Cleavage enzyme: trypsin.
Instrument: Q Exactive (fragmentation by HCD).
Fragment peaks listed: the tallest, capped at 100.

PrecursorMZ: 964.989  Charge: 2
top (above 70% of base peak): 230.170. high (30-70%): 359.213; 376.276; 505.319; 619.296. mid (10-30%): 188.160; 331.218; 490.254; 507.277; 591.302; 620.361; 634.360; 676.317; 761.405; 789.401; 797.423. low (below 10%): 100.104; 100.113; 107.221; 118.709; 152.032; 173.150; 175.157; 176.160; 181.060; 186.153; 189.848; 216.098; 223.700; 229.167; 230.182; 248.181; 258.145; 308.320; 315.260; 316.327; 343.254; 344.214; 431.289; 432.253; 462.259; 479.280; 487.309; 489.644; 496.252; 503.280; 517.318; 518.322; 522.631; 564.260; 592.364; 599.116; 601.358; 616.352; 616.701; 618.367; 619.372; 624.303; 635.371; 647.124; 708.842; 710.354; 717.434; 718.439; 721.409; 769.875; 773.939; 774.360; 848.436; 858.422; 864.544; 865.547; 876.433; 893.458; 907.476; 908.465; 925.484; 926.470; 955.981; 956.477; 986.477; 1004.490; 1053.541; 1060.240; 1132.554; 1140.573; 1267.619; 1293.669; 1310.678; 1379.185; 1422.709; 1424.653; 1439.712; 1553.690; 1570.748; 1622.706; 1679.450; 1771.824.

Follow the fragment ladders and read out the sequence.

Precursor m/z 964.989, charge 2+, neutral mass 1927.963 Da.

y series read C-terminus first; origin at water plus a proton (19.018):
y1 376.276: +357.258 = K(+229.16)
y2 505.319: +129.043 = E
y3 634.360: +129.041 = E
y4 797.423: +163.063 = Y
y5 925.484: +128.061 = Q
y6 1053.541: +128.057 = Q
y7 1140.573: +87.032 = S
y9 1310.678: +170.105 = a gap that fits A + V, or G + L/I (order open)
y10 1439.712: +129.034 = E
y11 1570.748: +131.036 = M
Difference between MH+ and the last y ion: 358.22 = E with the terminal +229.16

Take a proton (1.007) as the start and read the b series from the N-terminus:
b1 359.213: +358.206 = E with the terminal +229.16
b2 490.254: +131.041 = M
b3 619.296: +129.042 = E
b4 676.317: +57.021 = G
b5 789.401: +113.084 = L/I
b6 876.433: +87.032 = S
b7 1004.490: +128.057 = Q
b8 1132.554: +128.064 = Q
b10 1424.653: +292.099 = a gap that fits E + Y (order open)
b11 1553.690: +129.037 = E
From the end of the b ladder to the whole peptide (MH+, less water): 357.27 = K(+229.16)

We match the spectrum to [TMT6plex]-EMEGLSQQYEEK[TMT6plex], calculated mass 1927.960 Da. Note that the steps do not separate L from I.

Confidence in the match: 99%
Fragment matches: 216.098 internal SQ, 230.170 whole tag, 258.145 internal GLS, 331.218 a1, 359.213 b1, 376.276 y1, 462.259 a2, 487.309 y2-H2O, 490.254 b2, 505.319 y2, 591.302 a3, 616.352 y3-H2O, 619.296 b3, 634.360 y3, 676.317 b4, 761.405 a5, 789.401 b5, 797.423 y4, 848.436 a6, 858.422 b6-H2O, 876.433 b6, 907.476 y5-H2O, 925.484 y5, 955.981 prec-H2O++, 956.477 prec-NH3++, 986.477 b7-H2O, 1004.490 b7, 1053.541 y6, 1132.554 b8, 1140.573 y7, 1310.678 y9, 1424.653 b10, 1439.712 y10, 1553.690 b11, 1570.748 y11